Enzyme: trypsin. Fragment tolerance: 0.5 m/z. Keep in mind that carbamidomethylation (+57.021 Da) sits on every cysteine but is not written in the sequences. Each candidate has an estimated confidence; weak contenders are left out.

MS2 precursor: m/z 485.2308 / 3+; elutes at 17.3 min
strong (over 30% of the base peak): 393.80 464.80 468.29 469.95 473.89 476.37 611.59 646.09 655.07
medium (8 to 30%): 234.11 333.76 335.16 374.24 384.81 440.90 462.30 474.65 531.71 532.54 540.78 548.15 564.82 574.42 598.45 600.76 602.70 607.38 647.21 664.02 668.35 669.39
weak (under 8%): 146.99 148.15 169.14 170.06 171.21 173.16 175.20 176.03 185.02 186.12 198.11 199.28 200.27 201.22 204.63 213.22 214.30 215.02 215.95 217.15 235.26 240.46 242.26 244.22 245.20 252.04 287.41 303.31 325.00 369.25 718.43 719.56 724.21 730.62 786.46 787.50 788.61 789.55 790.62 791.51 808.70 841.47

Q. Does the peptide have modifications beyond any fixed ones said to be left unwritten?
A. No, nothing to report.

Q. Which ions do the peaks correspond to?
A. y1 = 175.20; b5^2 = 213.22; y2 = 303.31; y3 = 374.24; y7^2 = 393.80; b9^2 = 440.90; b10^2 = 476.37; b11-H2O^2 = 531.71; b11^2 = 540.78; y5 = 574.42; b7 = 668.35; b7+i = 669.39; y7 = 786.46

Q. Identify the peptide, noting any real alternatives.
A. RGPGGENPDAEAQR, probability 99%

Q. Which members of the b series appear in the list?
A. b5, b7, b9, b10 and b11.